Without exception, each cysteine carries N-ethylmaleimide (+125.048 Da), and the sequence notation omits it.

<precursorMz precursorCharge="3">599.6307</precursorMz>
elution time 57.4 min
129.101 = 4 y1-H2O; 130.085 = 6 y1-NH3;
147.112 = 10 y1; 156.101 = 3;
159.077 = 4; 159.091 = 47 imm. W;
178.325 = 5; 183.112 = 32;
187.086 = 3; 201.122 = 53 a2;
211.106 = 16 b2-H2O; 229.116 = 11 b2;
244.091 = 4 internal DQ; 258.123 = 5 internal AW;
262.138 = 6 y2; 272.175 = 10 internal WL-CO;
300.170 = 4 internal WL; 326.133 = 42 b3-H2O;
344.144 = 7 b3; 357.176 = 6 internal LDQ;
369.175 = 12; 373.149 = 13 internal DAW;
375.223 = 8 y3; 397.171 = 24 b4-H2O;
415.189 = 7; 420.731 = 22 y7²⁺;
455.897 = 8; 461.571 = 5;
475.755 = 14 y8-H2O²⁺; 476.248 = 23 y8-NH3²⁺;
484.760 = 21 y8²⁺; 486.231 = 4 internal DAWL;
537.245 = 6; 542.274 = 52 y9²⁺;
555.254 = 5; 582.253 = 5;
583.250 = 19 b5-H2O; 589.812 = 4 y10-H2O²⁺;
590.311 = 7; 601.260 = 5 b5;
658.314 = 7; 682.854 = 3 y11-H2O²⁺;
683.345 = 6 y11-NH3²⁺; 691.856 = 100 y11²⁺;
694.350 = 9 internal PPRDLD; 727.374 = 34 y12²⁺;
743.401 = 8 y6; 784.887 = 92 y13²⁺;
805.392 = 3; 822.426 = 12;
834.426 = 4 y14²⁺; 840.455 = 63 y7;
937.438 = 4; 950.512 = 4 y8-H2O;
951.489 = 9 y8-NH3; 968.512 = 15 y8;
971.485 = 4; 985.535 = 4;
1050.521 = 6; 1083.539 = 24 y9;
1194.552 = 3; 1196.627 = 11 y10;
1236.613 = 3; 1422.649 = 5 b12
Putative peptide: EVDAWLDQPPRDLDK, confident
Calculated mass: 1795.8741 Da | Observed mass: 1795.870 Da | Order taken from the database: P10-D12

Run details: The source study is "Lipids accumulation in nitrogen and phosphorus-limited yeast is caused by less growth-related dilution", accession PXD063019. The study covers Yarrowia lipolytica and Rhodotorula toruloides. Experimental condition: strain: IFO0880; material: cells; method: label-free data-dependent acquisition, Orbitrap Fusion Lumos. The protease here was trypsin. Ions fragmented via HCD.